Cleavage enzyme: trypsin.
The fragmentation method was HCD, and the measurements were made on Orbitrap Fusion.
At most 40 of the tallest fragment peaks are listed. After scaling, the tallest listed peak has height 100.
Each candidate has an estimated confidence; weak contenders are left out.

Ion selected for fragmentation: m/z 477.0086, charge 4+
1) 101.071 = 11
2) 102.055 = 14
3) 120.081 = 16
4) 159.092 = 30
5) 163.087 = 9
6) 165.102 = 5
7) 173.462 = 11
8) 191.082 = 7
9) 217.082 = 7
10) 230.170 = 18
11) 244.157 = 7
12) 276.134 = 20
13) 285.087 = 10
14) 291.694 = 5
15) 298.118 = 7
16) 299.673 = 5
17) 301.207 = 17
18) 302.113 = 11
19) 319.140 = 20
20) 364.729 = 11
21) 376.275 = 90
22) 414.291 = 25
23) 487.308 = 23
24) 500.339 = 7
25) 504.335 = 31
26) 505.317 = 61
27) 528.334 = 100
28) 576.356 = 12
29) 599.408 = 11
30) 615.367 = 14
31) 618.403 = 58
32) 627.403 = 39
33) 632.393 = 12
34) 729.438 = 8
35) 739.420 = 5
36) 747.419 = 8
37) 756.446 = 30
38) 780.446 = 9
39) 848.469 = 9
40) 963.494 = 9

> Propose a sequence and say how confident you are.
(+229.16)-ALNVEWDTDQQK(+229.16) - 99%

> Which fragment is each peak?
mz,ion
376.275,y(1)+
504.335,y(2)+
632.393,y(3)+
747.419,y(4)+
848.469,y(5)+
963.494,y(6)+
301.207,b(1)+
414.291,b(2)+
528.334,b(3)+
627.403,b(4)+
756.446,b(5)+
487.308,y(2)-NH3+
244.157,y(2)-NH3++
615.367,y(3)-NH3+
739.420,b(5)-NH3+
500.339,a(3)+
599.408,a(4)+
217.082,int. DT
302.113,int. WD
101.071,immonium Q
102.055,immonium E
159.092,immonium W
230.170,cleaved tag

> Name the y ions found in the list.
y1, y2, y3, y4, y5 and y6.

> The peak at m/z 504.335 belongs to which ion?
Ion y(2)+ is the peak at m/z 504.335: the last 2 residues (QK), charge 1+.